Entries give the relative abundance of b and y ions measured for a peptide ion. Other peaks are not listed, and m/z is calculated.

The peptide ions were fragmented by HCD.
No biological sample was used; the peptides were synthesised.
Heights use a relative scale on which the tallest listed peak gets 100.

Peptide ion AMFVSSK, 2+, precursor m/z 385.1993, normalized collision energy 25
567.314|100% <y5>; 321.177|27% <y3>; 420.245|19% <y4>; 203.085|18% <b2>; 698.354|12% <y6>; 234.145|7% <y2>;
284.160|4% <y5++>; 349.681|4% <y6++>; 147.113|3% <y1>; 350.153|3% <b3>

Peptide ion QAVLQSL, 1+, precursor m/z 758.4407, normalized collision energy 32
299.171|100% <b3>; 200.103|43% <b2>; 412.255|22% <b4>; 627.346|12% <b6>; 347.193|10% <y3>; 132.102|7% <y1>;
540.314|7% <b5>; 219.134|4% <y2>; 460.277|4% <y4>; 559.345|2% <y5>

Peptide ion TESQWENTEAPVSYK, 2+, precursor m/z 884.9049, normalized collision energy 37
593.329|100% <y5>; 231.098|65% <b2>; 397.208|57% <y3>; 664.366|30% <y6>; 310.176|20% <y2>; 147.113|18% <y1>;
1008.500|14% <y9>; 1137.542|11% <y10>; 793.409|10% <y7>; 894.457|10% <y8>; 318.130|9% <b3>; 1323.622|7% <y11>;
446.188|6% <b4>; 632.267|6% <b5>; 496.277|5% <y4>; 761.310|3% <b6>

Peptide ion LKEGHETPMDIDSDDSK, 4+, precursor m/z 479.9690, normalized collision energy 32
666.258|100% <y6>; 569.763|95% <b10++>; 551.231|73% <y5>; 234.145|53% <y2>; 795.400|30% <b7>; 446.730|26% <b8++>;
349.172|24% <y3>; 464.199|22% <y4>; 398.203|19% <b7++>; 512.250|18% <b9++>; 147.113|15% <y1>; 694.352|9% <b6>;
1138.520|9% <b10>; 242.186|8% <b2>; 779.342|8% <y7>; 565.309|7% <b5>; 1025.409|7% <y9>; 626.306|5% <b11++>;
371.229|4% <b3>; 894.369|4% <y8>; 333.632|3% <y6++>; 1023.493|1% <b9>

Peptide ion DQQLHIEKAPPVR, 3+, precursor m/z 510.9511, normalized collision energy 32
468.293|100% <y4>; 234.650|40% <y4++>; 523.809|32% <y9++>; 539.330|32% <y5>; 371.240|30% <y3>; 244.093|25% <b2>;
644.380|23% <y11++>; 796.468|22% <y7>; 580.351|20% <y10++>; 667.425|17% <y6>; 175.119|16% <y1>; 909.552|13% <y8>;
372.151|8% <b3>; 622.294|8% <b5>; 864.421|8% <b7>; 532.280|6% <b9++>; 735.378|6% <b6>; 334.216|5% <y6++>;
455.279|5% <y8++>; 485.235|5% <b4>; 1046.611|4% <y9>; 270.169|2% <y5++>; 398.737|2% <y7++>; 992.516|2% <b8>;
186.124|1% <y3++>; 274.187|1% <y2>; 1063.553|1% <b9>

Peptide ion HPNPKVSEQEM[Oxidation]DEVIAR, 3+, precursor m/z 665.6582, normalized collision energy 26
929.454|100% <y16++>; 235.119|50% <b2>; 823.906|50% <y14++>; 702.378|38% <y6>; 849.413|38% <y7>; 880.928|38% <y15++>;
978.456|38% <y8>; 246.156|25% <y2>; 359.240|25% <y3>; 458.309|25% <y4>; 573.781|25% <b10++>; 587.351|25% <y5>;
175.119|12% <y1>; 704.812|12% <b12++>

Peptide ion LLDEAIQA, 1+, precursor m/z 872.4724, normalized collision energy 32
542.282|100% <b5>; 342.202|41% <b3>; 227.175|24% <b2>; 471.245|23% <b4>; 218.114|19% <y2>; 655.366|12% <b6>;
331.198|10% <y3>

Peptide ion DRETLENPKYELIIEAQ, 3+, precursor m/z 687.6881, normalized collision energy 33
147.076|100% <y1>; 858.395|59% <b7>; 744.870|41% <b12++>; 688.328|33% <b11++>; 218.114|32% <y2>; 801.412|30% <b13++>;
615.310|14% <b5>; 623.807|6% <b10++>; 857.954|6% <b14++>; 1083.543|6% <b9>; 502.226|5% <b4>; 347.156|4% <y3>;
922.475|3% <b15++>; 1375.649|3% <b11>; 272.135|2% <b2>; 478.228|2% <b8++>

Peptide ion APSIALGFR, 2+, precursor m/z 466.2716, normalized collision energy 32
763.446|100% <y7>; 563.330|89% <y5>; 430.753|43% <y8++>; 676.414|37% <y6>; 492.293|33% <y4>; 379.209|25% <y3>;
169.097|22% <b2>; 256.129|16% <b3>; 369.213|9% <b4>; 860.499|8% <y8>; 175.119|7% <y1>; 322.187|2% <y2>;
440.250|2% <b5>

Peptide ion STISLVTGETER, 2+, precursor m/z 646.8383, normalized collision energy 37
692.321|100% <y6>; 791.389|91% <y7>; 991.505|82% <y9>; 591.273|46% <y5>; 904.473|37% <y8>; 175.119|33% <y1>;
189.087|33% <b2>; 405.209|22% <y3>; 1104.589|12% <y10>; 389.203|11% <b4>; 302.171|9% <b3>; 304.162|5% <y2>;
534.252|5% <y4>; 502.287|2% <b5>

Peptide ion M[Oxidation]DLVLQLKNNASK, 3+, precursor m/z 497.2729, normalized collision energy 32
508.298|100% <y9++>; 557.833|89% <y10++>; 774.447|55% <y7>; 533.268|53% <y5>; 661.363|52% <y6>; 614.375|35% <y11++>;
263.070|33% <b2>; 147.113|31% <y1>; 902.505|28% <y8>; 376.154|27% <b3>; 671.888|25% <y12++>; 234.145|24% <y2>;
1015.589|23% <y9>; 451.756|20% <y8++>; 419.225|11% <y4>; 475.222|10% <b4>; 305.182|8% <y3>; 387.727|8% <y7++>;
331.185|6% <y6++>; 588.306|4% <b5>; 536.297|2% <b9++>